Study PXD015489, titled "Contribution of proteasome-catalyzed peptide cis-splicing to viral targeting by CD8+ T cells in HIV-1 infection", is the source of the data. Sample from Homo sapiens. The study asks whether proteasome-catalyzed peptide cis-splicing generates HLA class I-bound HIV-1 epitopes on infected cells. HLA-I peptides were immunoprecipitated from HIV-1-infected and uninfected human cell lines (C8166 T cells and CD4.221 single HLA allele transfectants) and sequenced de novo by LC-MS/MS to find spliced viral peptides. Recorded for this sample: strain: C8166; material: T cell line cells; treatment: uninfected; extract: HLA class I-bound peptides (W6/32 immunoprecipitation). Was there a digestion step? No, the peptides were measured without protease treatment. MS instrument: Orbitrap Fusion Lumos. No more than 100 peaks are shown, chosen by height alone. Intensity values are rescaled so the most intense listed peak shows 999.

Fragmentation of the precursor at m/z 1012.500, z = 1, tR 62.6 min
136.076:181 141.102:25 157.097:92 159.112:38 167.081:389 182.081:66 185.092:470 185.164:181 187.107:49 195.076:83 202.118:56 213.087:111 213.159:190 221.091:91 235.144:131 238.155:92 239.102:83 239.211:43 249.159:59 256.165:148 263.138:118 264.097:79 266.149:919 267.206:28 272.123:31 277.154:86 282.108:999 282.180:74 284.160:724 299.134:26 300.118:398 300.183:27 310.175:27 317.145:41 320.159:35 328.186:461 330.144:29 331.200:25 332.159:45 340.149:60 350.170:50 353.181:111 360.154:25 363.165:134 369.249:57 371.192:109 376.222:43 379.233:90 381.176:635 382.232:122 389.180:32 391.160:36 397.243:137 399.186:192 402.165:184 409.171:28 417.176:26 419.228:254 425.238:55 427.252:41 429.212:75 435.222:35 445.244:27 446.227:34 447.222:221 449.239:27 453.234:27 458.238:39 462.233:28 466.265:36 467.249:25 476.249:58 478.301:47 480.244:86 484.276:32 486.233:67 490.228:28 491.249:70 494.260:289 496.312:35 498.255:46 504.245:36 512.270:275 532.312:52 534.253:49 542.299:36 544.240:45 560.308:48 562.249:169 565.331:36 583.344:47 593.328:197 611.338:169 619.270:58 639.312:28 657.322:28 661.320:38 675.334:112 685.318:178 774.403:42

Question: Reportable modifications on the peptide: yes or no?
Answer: None to report.

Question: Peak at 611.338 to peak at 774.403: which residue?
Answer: The interval measures 163.065 and matches tyrosine (Y), residue mass 163.063.

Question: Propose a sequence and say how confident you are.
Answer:
* LVDPSVYGY | 99%

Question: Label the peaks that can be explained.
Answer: 182.081 (y1 +Y) | 239.102 (y2 +G) | 402.165 (y3 +Y) | 685.318 (y6 +PSV) | 213.159 (b2 +LV) | 328.186 (b3 +D) | 425.238 (b4 +P) | 512.270 (b5 +S) | 611.338 (b6 +V) | 774.403 (b7 +Y) | 221.091 (y2-H2O) | 494.260 (b5-H2O) | 593.328 (b6-H2O) | 185.164 (a2) | 397.243 (a4) | 484.276 (a5) | 583.344 (a6) | 266.149 (int PSV-H2O) | 282.108 (int DPS-H2O) | 284.160 (int PSV) | 300.118 (int DPS) | 320.159 (int VYG) | 332.159 (int SVY-H2O) | 350.170 (int SVY) | 399.186 (int VDPS) | 447.222 (int PSVY) | 504.245 (int PSVYG) | 136.076 (Imm-Y)

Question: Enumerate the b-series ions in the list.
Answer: b2, b3, b4, b5, b6 and b7.